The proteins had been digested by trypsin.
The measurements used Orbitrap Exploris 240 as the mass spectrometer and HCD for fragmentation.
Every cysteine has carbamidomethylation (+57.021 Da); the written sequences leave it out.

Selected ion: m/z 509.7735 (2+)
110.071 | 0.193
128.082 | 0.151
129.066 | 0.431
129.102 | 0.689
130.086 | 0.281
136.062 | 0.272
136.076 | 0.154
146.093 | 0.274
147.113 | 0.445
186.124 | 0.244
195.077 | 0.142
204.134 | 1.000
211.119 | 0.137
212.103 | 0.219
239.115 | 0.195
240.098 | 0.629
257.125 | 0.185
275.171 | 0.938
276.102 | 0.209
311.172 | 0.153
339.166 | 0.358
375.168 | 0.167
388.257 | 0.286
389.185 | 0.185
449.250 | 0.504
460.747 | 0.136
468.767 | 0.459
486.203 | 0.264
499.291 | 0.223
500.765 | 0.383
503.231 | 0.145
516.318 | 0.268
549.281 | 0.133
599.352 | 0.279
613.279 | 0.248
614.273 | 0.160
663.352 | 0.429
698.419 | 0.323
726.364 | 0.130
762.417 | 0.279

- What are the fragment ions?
  internal-AG 129.07, y1-18 129.10, y1-17 130.09, y1 147.11, y2-18 186.12, y2 204.13, b2-18 239.12, b2-17 240.10, b2 257.13, y3 275.17, internal-M(ox)Q 276.10, b3-17 339.17, internal-QVM(ox) 375.17, y4 388.26, internal-M(ox)QI 389.19, b4-17 486.20, y5-17 499.29, prec-18^2 500.77, b4 503.23, y5 516.32, y6-64 599.35, b5-18 613.28, y6 663.35, y7-64 698.42, b6-18 726.36, y7 762.42

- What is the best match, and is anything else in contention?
  QQVM(ox)QIAGK, very strong, 99%

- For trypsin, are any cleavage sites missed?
  None present.

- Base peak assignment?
  m/z 204.134 represents y2, namely the last 2 residues (GK), charge 1+.